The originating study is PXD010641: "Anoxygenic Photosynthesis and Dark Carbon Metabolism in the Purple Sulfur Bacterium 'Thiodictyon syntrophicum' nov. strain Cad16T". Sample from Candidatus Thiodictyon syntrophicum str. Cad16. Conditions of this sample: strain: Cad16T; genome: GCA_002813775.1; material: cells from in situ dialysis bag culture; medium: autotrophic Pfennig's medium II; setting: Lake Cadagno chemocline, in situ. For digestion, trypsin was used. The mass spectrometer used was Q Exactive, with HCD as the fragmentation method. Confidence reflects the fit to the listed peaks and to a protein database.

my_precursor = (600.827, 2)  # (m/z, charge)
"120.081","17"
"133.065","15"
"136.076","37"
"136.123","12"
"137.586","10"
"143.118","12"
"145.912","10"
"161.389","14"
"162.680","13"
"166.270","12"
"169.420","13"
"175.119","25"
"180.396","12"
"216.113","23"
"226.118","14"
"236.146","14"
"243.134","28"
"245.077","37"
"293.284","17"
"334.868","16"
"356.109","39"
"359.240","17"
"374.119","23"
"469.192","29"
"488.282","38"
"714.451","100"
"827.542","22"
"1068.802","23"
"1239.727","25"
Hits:
  EDELIIELAR (confidence 99%)
Backbone bonds with an ion: 6 of 9
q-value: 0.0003
Species: Candidatus Thiodictyon
Measured neutral mass: 1199.639 Da
Peak assignments:
175.119 y1
359.240 y3
488.282 y4
714.451 y6
827.542 y7
245.077 b2
374.119 b3
356.109 b3-H2O
469.192 b4-H2O
243.134 int(EL)